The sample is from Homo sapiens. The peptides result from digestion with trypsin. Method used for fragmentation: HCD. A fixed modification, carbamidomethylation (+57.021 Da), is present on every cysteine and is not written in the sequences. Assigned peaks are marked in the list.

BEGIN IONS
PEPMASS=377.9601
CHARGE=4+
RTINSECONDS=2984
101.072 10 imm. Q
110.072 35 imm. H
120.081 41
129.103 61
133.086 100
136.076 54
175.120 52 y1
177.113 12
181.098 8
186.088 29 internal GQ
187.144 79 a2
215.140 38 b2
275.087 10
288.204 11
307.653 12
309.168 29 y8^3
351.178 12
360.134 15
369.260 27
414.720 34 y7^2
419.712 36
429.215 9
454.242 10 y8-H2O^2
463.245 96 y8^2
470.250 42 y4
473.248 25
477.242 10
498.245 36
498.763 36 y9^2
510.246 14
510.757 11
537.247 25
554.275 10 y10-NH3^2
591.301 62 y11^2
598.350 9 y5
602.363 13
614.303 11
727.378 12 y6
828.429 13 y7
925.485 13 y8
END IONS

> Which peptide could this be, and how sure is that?
- ITIGQAPTEKGHTR 99%

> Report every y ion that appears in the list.
y1, y4, y5, y6, y7, y8, y9 and y11.